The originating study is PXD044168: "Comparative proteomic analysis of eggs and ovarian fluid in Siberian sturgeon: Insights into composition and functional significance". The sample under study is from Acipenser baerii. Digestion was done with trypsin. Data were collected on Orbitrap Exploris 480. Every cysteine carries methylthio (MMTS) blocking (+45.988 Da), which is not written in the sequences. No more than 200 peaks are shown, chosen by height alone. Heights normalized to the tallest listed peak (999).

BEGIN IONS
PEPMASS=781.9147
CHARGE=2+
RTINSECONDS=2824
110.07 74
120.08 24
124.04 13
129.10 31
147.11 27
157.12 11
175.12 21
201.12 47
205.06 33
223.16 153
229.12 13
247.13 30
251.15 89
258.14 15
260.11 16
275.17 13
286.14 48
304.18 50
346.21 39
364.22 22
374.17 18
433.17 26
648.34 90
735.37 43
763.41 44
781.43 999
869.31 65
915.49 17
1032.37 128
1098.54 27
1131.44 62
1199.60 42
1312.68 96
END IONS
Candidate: HIITYSLSPFEQK
Chance of being right: 0.99
Modified residues: none
Calculated mass: 1561.8140 Da
Mass error: +0.5 ppm
Share of listed intensity explained: 33%
Bonds covered: 7 of 12
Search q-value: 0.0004
Neutral mass: 1561.815 Da
Explained peaks:
- a2, 223.16
- y11, 1312.68
- y5, 648.34
- b2, 251.15
- imm(H), 110.07
- int(SL), 201.12
- y6, 735.37
- y10, 1199.60
- y1-H2O, 129.10
- y1, 147.11
- y9, 1098.54
- imm(F), 120.08
- int(PFE), 374.17
- b8, 915.49
- y2, 275.17